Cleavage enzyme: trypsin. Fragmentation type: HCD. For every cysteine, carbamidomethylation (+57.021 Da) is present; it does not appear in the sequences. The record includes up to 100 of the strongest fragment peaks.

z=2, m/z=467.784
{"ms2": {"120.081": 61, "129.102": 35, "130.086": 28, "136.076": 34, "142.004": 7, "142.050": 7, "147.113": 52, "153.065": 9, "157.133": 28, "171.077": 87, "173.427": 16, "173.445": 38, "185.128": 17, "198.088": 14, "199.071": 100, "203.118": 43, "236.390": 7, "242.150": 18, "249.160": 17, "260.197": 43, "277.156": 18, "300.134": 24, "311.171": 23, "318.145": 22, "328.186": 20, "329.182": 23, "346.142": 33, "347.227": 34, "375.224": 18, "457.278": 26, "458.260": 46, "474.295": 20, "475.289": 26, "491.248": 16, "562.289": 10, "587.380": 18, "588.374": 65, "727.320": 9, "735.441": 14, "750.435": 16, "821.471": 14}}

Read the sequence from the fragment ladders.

At charge 2+, a precursor m/z of 467.784 gives a neutral mass of 933.553 Da.

y ladder from the C-terminus, baseline water + proton = 19.018:
y1 147.113: +128.095 = K
y2 260.197: +113.084 = L/I
y3 375.224: +115.027 = D
y4 474.295: +99.071 = V
y5 587.380: +113.085 = L/I
y6 750.435: +163.055 = Y
y7 821.471: +71.036 = A
Mass difference, last y ion to MH+: 113.09 = L/I

The peptide matched here is LAYLVDIK; its mass is calculated as 933.554 Da. Telling L from I takes more than these masses.

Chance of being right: 0.99
What each peak is: 129.102 = y1-H2O | 130.086 = y1-NH3 | 136.076 = immonium Y | 147.113 = y1 | 157.133 = a2 | 185.128 = b2 | 260.197 = y2 | 328.186 = int(LVD) | 375.224 = y3 | 474.295 = y4 | 491.248 = int(YLVD) | 587.380 = y5 | 750.435 = y6 | 821.471 = y7